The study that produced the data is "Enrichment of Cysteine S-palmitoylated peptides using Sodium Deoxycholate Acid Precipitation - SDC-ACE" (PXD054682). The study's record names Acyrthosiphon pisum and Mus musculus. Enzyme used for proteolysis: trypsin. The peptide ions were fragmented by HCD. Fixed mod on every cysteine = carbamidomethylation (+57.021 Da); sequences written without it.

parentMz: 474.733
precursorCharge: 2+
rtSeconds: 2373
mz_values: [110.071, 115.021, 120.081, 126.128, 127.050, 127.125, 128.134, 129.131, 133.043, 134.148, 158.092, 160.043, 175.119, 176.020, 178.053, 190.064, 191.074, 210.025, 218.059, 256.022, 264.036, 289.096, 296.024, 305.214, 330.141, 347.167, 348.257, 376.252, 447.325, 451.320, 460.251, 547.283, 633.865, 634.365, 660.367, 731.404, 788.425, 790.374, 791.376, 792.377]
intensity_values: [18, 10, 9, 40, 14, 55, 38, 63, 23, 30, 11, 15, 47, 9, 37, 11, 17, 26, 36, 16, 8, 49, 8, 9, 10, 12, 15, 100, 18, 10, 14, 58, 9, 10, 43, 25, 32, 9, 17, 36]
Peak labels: 175.119 (y1 +R), 347.167 (y3 +GD), 460.251 (y4 +I), 547.283 (y5 +S), 660.367 (y6 +L), 731.404 (y7 +A), 788.425 (y8 +G), 218.059 (b2 +CG), 289.096 (b3 +A), 158.092 (y1-NH3), 330.141 (y3-NH3), 133.043 (a1), 190.064 (a2)
Interpretation: CGALSIGDR
Match probability: 99%
Modifications: only the fixed ones | Theoretical neutral mass: 947.4495 Da | Intensity explained: 36% | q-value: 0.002 | Neutral mass: 947.451 Da | Order not fixed by the main ion series: G7-D8